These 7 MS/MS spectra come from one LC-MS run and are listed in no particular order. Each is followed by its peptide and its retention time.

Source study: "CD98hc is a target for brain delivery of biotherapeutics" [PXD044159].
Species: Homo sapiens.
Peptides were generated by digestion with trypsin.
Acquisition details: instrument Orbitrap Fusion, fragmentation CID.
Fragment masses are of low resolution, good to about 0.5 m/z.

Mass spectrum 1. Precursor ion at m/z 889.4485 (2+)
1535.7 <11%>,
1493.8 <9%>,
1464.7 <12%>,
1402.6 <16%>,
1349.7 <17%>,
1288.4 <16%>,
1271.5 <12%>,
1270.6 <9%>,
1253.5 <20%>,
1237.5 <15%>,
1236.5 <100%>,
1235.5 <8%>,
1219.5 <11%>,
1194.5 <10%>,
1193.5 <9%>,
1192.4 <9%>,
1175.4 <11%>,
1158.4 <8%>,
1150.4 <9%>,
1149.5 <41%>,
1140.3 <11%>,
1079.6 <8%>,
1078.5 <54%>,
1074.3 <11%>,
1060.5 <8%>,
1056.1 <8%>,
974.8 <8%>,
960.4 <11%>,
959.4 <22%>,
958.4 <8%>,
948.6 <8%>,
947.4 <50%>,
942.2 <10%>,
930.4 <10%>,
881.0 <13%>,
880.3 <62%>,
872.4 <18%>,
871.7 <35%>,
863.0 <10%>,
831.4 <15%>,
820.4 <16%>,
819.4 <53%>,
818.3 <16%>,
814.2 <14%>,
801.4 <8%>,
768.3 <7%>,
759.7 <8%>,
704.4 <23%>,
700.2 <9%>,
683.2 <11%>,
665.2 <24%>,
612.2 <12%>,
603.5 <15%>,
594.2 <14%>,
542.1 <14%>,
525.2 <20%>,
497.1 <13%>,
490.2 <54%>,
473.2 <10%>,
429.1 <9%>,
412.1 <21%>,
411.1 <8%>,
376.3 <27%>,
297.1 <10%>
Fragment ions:
mz,ion
376.3,y1
490.2,y2
603.5,y3
704.4,y4
819.4,y5
947.4,y6
1078.5,y7
1149.5,y8
1236.5,y9
1349.7,y10
1464.7,y11
1535.7,y12
768.3,y12++
429.1,b4
542.1,b5
700.2,b7
831.4,b8
959.4,b9
1074.3,b10
1175.4,b11
1288.4,b12
1402.6,b13
473.2,y2-NH3
801.4,y5-H2O
930.4,y6-NH3
1060.5,y7-H2O
1219.5,y9-NH3
297.1,b3-NH3
411.1,b4-H2O
412.1,b4-NH3
525.2,b5-NH3
612.2,b6-NH3
683.2,b7-NH3
814.2,b8-NH3
942.2,b9-NH3
1158.4,b11-NH3
1270.6,b12-H2O
1271.5,b12-NH3
880.3,p-H2O++
820.4,y5 isotope
948.6,y6 isotope
960.4,b9 isotope
1079.6,y7 isotope
1150.4,y8 isotope
1237.5,y9 isotope
Shortlist:
- QNADISAMQDTINK(tmt) [confident]
Recorded at 73.3 min

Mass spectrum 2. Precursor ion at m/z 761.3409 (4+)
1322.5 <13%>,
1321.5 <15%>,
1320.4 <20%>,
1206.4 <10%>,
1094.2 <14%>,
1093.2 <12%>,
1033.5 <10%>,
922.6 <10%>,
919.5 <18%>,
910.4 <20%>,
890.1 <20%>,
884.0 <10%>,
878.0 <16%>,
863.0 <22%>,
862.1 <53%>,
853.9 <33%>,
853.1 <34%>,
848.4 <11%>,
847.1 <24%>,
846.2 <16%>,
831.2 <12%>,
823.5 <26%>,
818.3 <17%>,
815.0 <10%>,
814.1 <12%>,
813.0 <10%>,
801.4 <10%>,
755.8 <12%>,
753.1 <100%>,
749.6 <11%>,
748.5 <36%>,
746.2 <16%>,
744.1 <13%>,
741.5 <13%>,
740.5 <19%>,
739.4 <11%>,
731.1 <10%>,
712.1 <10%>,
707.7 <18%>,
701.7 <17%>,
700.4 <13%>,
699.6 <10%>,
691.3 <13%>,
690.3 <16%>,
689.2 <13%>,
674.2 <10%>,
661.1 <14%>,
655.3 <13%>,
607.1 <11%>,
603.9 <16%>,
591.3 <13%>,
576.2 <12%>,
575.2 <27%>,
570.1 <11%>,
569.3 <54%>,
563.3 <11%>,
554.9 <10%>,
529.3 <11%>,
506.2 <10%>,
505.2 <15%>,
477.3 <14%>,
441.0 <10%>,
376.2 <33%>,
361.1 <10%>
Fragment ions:
mz,ion
376.2,y1
477.3,y2
591.3,y3
563.3,y8++
862.1,y13++
361.1,b3
575.2,b5
689.2,b6
818.3,b7
1093.2,b9
1206.4,b10
1320.4,b11
853.1,y13-H2O++
576.2,b5 isotope
1321.5,b11 isotope
Shortlist:
- TC(cam)VDVNEC(cam)DLNPNIC(cam)LSGTC(cam)ENTK(tmt) [confident]
Recorded at 105.1 min

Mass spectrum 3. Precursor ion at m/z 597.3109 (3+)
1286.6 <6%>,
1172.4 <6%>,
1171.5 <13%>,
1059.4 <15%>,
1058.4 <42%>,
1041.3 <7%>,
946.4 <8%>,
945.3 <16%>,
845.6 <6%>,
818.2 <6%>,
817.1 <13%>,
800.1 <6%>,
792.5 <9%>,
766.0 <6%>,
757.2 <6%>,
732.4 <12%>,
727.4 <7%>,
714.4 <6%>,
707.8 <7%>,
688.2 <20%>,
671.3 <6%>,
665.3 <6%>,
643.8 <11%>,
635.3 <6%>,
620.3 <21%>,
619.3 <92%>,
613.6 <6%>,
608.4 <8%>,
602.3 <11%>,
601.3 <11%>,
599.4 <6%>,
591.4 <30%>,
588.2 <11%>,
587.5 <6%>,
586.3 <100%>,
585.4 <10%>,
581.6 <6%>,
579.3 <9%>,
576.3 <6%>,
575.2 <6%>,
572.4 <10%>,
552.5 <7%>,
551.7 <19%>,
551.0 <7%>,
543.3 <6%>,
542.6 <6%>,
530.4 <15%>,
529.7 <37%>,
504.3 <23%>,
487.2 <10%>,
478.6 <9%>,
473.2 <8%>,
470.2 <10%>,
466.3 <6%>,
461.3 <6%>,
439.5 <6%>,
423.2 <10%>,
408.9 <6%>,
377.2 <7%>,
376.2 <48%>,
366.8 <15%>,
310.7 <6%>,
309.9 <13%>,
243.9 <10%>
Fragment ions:
mz,ion
376.2,y1
504.3,y2
619.3,y3
732.4,y4
366.8,y4++
845.6,y5
423.2,y5++
551.7,y7++
608.4,y8++
665.3,y9++
575.2,b5
688.2,b6
817.1,b7
945.3,b8
473.2,b8++
1058.4,b9
529.7,b9++
1171.5,b10
586.3,b10++
1286.6,b11
643.8,b11++
707.8,b12++
601.3,y3-H2O
714.4,y4-H2O
599.4,y8-H2O++
671.3,b6-NH3
487.2,y6++ or y2-NH3
591.4,p-H2O+++
377.2,y1 isotope
620.3,y3 isotope
818.2,b7 isotope
946.4,b8 isotope
1059.4,b9 isotope
1172.4,b10 isotope
Shortlist:
- MEAENLEQLIDQK(tmt) [confident]
Recorded at 130.5 min

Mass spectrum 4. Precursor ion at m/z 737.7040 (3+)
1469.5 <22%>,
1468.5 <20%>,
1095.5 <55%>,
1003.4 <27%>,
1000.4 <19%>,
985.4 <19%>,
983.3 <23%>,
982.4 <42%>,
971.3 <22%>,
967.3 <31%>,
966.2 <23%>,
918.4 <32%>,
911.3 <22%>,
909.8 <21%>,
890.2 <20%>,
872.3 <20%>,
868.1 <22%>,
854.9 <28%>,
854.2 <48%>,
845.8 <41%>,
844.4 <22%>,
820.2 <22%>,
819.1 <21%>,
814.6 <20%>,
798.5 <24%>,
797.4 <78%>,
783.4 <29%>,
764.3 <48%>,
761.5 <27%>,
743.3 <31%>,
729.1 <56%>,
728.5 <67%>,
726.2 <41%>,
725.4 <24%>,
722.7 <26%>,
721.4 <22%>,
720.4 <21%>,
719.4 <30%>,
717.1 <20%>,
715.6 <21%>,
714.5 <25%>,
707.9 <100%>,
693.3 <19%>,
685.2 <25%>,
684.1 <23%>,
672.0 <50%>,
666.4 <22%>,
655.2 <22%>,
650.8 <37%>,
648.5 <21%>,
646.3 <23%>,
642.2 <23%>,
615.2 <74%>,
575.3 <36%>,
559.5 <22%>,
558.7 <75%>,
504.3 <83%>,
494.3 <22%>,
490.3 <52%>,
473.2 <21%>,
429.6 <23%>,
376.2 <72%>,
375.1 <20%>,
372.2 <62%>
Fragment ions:
mz,ion
376.2,y1
504.3,y2
575.3,y3
646.3,y4
743.3,y5
372.2,y5++
494.3,y7++
558.7,y8++
615.2,y9++
650.8,y10++
707.9,y11++
764.3,y12++
684.1,b5
797.4,b6
911.3,b7
982.4,b8
1095.5,b9
1468.5,b12
783.4,b13++
819.1,b14++
854.2,b15++
918.4,b16++
725.4,y5-H2O
798.5,b6 isotope
983.3,b8 isotope
1469.5,b12 isotope
Shortlist:
- YYDEIINALEEDPAAQK(tmt) [confident]
Recorded at 140.0 min

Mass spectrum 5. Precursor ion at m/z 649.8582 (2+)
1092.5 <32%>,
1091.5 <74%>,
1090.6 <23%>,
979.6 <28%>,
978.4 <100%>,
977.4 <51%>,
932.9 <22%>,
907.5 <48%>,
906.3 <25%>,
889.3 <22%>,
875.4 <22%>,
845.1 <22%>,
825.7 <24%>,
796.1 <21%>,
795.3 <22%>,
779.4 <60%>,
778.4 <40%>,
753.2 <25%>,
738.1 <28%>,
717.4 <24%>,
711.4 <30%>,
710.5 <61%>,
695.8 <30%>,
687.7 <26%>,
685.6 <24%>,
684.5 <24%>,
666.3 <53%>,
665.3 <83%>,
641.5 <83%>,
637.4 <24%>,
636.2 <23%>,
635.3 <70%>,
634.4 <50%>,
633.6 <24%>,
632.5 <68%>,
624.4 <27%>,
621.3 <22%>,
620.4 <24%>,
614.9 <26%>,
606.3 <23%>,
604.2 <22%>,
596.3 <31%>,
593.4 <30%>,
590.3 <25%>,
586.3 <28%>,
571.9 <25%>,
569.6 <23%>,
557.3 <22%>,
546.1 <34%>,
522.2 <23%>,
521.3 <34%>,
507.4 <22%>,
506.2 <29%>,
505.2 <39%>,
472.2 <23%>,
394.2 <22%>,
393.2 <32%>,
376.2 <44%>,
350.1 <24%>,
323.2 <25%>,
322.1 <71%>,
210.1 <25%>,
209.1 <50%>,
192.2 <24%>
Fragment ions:
mz,ion
376.2,y1
505.2,y2
665.3,y3
778.4,y4
977.4,y6
1090.6,y7
209.1,b2
322.1,b3
393.2,b4
521.3,b5
634.4,b6
606.3,a6
906.3,y5 or b8-NH3
Shortlist:
- AHIAQLC(cam)EK(tmt) [confident]
Recorded at 27.3 min

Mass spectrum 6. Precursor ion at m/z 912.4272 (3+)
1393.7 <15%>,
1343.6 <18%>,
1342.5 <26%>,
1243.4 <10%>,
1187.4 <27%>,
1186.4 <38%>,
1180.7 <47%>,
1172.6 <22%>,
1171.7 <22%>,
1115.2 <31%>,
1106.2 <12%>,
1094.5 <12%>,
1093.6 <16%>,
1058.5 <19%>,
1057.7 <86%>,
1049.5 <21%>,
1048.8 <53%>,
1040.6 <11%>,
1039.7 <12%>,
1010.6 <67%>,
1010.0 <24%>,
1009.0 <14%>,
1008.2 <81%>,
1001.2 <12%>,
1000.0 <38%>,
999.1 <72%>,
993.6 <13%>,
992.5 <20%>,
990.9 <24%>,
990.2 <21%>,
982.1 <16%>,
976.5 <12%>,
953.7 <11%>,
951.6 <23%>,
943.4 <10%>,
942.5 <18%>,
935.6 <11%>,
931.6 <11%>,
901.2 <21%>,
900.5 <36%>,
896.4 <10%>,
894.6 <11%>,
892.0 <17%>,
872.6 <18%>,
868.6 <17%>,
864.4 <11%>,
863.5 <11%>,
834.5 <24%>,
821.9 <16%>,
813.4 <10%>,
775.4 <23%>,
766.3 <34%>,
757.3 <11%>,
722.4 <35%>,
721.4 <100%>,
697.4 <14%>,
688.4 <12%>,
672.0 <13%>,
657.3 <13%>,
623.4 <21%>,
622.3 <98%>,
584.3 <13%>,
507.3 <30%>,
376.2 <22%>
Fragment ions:
mz,ion
376.2,y1
507.3,y2
622.3,y3
721.4,y4
834.5,y5
935.6,y6
992.5,y7
1093.6,y8
1393.7,y11
697.4,y11++
775.4,y13++
868.6,y14++
1186.4,b9
1243.4,b10
1342.5,b11
672.0,b11++
757.3,b13++
821.9,b14++
872.6,b15++
901.2,b16++
951.6,b17++
1008.2,b18++
1057.7,b19++
1115.2,b20++
1180.7,b21++
863.5,b15-H2O++
892.0,b16-H2O++
942.5,b17-H2O++
999.1,b18-H2O++
1171.7,b21-H2O++
623.4,y3 isotope
722.4,y4 isotope
993.6,y7 isotope
1094.5,y8 isotope
1187.4,b9 isotope
1343.6,b11 isotope
Shortlist:
- HTQENC(cam)ETWGVNGETGTLVDMK(tmt) [confident]
Recorded at 96.9 min

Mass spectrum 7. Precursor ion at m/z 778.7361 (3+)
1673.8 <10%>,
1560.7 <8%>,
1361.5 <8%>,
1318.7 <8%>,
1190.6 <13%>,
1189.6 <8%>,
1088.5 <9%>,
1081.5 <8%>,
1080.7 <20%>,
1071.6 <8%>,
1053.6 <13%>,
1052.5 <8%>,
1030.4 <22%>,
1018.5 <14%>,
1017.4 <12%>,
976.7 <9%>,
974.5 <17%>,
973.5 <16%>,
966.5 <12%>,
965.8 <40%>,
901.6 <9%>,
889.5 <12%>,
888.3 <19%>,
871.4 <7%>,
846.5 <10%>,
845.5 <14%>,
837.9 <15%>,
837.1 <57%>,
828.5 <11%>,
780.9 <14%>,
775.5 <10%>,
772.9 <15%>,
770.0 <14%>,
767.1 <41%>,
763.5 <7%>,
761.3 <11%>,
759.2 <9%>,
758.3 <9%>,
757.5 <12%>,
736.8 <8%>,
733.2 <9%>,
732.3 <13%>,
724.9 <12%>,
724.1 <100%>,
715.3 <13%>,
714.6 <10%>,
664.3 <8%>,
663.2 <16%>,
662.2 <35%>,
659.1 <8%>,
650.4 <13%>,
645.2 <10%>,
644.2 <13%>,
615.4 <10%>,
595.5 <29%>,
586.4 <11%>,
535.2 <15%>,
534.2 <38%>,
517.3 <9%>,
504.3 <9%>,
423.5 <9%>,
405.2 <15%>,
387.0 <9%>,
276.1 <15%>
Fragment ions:
mz,ion
276.1,y2
405.2,y3
534.2,y4
662.2,y5
888.3,y7
1017.4,y8
1361.5,y11
517.3,b3
732.3,b5
845.5,b6
973.5,b7
1088.5,b8
1189.6,b9
595.5,b9++
659.1,b10++
724.1,b11++
780.9,b12++
837.1,b13++
965.8,b15++
1030.4,b16++
1080.7,b17++
387.0,y3-H2O
644.2,y5-H2O
871.4,y7-NH3
650.4,b10-H2O++
1071.6,b17-H2O++
586.4,b9-H2O++ or b4-H2O
772.9,p-H2O+++
535.2,y4 isotope
663.2,y5 isotope
846.5,b6 isotope
889.5,y7 isotope
Shortlist:
- (tmt)-SLSSQLQDTQELLQEETR [confident]
Recorded at 137.3 min